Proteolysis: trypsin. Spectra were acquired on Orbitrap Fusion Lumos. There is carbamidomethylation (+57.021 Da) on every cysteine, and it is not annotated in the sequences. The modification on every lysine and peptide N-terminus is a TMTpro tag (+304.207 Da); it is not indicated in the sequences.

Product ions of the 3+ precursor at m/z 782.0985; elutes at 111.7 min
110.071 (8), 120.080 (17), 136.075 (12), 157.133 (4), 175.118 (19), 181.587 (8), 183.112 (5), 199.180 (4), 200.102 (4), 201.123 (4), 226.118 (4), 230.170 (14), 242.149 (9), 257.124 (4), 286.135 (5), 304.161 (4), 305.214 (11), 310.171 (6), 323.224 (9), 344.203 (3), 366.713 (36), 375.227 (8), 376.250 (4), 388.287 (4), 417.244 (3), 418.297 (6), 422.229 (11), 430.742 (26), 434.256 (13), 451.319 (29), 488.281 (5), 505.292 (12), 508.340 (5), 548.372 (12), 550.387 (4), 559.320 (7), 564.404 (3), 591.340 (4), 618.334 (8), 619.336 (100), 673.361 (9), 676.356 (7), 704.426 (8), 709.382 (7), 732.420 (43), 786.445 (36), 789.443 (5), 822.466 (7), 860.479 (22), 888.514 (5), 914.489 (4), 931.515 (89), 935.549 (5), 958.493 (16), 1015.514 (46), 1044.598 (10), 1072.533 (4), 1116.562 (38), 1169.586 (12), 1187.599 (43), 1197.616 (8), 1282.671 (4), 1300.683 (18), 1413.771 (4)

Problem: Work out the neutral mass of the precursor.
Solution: It is 2343.274 Da, since (m/z − 1.00728) × 3 gives that value.

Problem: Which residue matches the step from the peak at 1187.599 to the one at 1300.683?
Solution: Difference 113.084, in line with leucine or isoleucine (L/I) (residue mass 113.084).

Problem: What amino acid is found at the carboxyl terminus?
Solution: R, arginine.

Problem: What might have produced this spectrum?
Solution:
1. EANLQALIATGGDINAAIER | near certain, 99%

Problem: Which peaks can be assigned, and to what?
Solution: 175.118 = y1, 200.102 = internal QA, 242.149 = internal LQ, 257.124 = internal NAA, 304.161 = y2, 305.214 = tag ion, 417.244 = y3, 434.256 = b1, 488.281 = y4, 505.292 = b2, 559.320 = y5, 591.340 = a3, 619.336 = b3, 673.361 = y6, 704.426 = a4, 732.420 = b4, 786.445 = y7, 860.479 = b5, 914.489 = b6-NH3, 931.515 = b6, 958.493 = y9, 1015.514 = y10, 1044.598 = b7, 1116.562 = y11, 1169.586 = y12-H2O, 1187.599 = y12, 1282.671 = y13-H2O, 1300.683 = y13, 1413.771 = y14

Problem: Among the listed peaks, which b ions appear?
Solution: b1, b2, b3, b4, b5, b6 and b7.

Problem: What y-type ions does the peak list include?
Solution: y1, y2, y3, y4, y5, y6, y7, y9, y10, y11, y12, y13 and y14.

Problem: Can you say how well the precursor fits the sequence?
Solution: Expected m/z 782.0979; deviation +0.8 ppm.